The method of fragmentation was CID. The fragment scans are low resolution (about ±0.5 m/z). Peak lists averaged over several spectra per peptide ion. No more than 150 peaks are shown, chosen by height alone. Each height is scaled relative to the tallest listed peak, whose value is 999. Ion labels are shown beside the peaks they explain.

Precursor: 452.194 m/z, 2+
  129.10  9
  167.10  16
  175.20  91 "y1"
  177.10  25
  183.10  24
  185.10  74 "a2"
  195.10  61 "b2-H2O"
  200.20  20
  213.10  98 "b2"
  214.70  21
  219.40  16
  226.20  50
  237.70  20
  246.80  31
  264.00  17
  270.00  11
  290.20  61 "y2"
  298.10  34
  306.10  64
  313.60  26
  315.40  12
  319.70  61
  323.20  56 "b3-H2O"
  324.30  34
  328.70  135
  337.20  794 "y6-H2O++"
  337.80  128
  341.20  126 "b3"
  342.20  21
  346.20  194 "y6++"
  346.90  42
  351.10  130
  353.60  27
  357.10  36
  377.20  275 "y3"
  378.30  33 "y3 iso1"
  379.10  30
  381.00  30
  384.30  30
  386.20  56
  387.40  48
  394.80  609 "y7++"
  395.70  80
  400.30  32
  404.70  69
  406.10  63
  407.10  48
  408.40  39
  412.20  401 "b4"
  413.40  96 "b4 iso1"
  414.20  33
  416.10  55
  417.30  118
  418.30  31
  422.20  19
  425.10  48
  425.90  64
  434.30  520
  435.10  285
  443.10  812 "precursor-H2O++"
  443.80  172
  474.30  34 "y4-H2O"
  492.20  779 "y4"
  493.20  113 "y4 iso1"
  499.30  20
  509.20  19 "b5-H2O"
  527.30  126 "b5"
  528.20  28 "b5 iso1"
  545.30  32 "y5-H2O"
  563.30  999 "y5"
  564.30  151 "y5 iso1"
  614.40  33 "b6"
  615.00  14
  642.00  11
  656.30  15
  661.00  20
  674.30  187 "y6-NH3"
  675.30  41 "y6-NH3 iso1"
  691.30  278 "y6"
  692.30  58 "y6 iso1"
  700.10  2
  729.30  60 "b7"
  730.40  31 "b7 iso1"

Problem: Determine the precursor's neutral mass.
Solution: The value is 902.373 Da, the product of (m/z − 1.00728) and 2.

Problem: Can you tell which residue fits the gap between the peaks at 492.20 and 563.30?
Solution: gap=71.10; residue=alanine (A); residue mass=71.04

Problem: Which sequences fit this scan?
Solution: DPQADSDR (confident, 99%)